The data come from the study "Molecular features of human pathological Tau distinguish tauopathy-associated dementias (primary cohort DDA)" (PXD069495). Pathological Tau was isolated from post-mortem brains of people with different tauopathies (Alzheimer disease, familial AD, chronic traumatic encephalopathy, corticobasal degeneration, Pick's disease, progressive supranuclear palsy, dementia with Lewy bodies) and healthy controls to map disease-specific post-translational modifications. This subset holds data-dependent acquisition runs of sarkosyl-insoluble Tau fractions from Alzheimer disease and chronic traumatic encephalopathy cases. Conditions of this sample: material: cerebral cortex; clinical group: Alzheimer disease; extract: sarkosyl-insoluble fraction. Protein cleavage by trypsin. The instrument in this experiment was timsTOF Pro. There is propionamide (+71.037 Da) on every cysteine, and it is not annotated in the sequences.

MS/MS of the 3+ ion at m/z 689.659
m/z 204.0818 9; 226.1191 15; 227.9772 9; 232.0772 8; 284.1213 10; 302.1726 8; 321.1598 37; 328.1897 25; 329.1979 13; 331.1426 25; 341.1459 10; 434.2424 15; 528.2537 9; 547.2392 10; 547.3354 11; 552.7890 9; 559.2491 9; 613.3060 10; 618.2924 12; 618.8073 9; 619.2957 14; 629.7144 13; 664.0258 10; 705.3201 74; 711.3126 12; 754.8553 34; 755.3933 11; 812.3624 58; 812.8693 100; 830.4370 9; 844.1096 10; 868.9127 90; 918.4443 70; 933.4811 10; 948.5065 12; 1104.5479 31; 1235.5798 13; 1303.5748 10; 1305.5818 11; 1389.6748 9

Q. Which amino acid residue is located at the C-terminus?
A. The residue is lysine (K).

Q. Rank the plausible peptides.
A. GCVLDVCMGGGDRDILCK 99%

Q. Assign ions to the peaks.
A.
ion	m/z
a2	204.0818
b2	232.0772
y2	321.1598
b3	331.1426
y3	434.2424
y4	547.3354
b5	559.2491
y11++	618.2924
y12++	705.3201
y13++	754.8553
y14++	812.3624
y14++ iso1	812.8693
y15++	868.9127
y16++	918.4443
y7	933.4811
y10	1104.5479
y11	1235.5798

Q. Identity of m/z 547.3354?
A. m/z 547.3354 = y4; the last 4 residues (ILCK), charge 1+.

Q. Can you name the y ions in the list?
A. y2, y3, y4, y7, y10, y11, y12, y13, y14, y15 and y16.

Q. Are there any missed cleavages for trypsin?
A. Total missed: 1 (after R13).

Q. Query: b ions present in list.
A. b2, b3 and b5.